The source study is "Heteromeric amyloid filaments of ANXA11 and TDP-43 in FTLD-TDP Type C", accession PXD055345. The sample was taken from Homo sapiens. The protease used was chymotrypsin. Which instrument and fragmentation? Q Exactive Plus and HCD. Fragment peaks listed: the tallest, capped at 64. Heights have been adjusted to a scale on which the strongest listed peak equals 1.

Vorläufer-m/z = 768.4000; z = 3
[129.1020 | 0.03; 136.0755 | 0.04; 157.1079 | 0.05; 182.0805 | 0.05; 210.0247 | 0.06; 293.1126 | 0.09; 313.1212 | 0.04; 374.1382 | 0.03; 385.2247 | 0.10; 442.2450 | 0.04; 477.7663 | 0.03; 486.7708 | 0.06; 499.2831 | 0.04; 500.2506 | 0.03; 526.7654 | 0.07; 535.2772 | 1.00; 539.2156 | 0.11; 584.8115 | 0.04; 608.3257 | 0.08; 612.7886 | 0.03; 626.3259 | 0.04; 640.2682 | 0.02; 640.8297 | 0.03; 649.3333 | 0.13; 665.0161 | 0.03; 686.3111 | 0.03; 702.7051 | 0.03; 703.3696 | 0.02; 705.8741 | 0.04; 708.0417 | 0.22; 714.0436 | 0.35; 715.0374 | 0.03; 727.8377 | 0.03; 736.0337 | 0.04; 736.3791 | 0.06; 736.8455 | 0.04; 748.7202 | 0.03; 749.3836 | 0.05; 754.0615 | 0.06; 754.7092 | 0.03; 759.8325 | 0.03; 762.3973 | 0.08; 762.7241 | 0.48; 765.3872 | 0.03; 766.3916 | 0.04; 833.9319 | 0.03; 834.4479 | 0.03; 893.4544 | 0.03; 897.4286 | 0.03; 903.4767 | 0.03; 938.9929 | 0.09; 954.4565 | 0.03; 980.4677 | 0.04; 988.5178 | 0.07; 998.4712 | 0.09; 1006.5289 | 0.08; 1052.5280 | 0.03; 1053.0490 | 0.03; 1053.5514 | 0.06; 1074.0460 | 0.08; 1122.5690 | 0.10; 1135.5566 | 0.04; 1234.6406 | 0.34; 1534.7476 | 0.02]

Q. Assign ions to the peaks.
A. y1 +Y 182.0805, y6 765.3872, y8 +LQ 1006.5289, y10 +VE 1234.6406, y13 +NAD 1534.7476, y19++ 1074.0460, b7++ 385.2247, b8++ +N 442.2450, b9++ +A 477.7663, b10++ +D 535.2772, b11++ +V 584.8115, b12++ +E 649.3333, b13++ +L 705.8741, b15++ +QQ 833.9319, y2-H2O 293.1126, y8-H2O 988.5178, b10-NH3 1052.5280, b10-NH3++ 526.7654, b16-NH3++ 903.4767, b17-NH3++ 938.9929, b19-NH3++ 1053.0490, precursor-H2O+++ 762.3973, precursor-NH3+++ 762.7241, immonium Y 136.0755, b19-NH3++ isotope 1053.5514

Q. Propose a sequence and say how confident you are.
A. RAGSQLRNADVELQQRAVEY (confidence 99%)

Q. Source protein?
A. AP-2 complex subunit alpha-1 (AP2A1, O95782), residues 564 to 583.

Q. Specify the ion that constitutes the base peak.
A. The peak at m/z 535.2772 is b10++: the first 10 residues (RAGSQLRNAD), charge 2+.